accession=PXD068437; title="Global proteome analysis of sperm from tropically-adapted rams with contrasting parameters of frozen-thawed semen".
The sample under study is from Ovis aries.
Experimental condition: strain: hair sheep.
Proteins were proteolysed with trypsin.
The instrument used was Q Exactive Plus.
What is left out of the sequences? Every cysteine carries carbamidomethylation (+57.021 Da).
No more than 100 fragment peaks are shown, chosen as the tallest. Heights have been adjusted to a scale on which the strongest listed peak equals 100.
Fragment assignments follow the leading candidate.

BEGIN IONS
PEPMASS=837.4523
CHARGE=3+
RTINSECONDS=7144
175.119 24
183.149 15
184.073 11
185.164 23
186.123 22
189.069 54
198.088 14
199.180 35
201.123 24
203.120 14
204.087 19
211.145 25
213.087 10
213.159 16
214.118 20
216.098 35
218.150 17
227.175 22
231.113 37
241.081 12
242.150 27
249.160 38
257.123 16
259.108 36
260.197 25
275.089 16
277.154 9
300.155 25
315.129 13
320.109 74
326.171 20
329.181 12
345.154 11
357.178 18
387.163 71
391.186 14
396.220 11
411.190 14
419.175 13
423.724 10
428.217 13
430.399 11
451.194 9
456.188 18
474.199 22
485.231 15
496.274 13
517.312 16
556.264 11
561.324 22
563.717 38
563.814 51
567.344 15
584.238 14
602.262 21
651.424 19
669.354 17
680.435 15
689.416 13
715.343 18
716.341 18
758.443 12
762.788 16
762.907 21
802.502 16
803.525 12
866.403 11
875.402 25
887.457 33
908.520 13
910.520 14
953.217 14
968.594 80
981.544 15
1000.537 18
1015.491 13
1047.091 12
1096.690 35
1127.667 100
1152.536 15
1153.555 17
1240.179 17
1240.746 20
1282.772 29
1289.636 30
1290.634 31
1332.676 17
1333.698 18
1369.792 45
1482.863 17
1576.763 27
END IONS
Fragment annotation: {"y2-NH3": 201.123, "y2": 218.150, "a2": 231.113, "b2": 259.108, "internal-LAD": 300.155, "internal-LPD": 326.171, "y3-H2O": 329.181, "internal-DLQ": 357.178, "b3": 387.163, "internal-QLAD": 428.217, "b4-H2O": 456.188, "b4": 474.199, "y5": 561.324, "b5-H2O": 584.238, "b5": 602.262, "internal-PDILKI": 680.435, "y6": 689.416, "b6": 715.343, "y7": 802.502, "y10": 1127.667, "y11": 1240.746}
Shortlist: {"(-17.03)-QFQSQLADLQQLPDILKITEAK": 0.99}
Chemical formula: C113H184N28O36
Mass error: -3.1 ppm
Explained intensity: 27%
From protein: Outer dense fiber of sperm tails 2 (ODF2, A0AC11E7G9)
Species: Ovis aries
Precursor neutral mass: 2509.335 Da
Order not fixed by the main ion series: Q1-F2, A7-Q11, P13-I15, I18-E20, A21-K22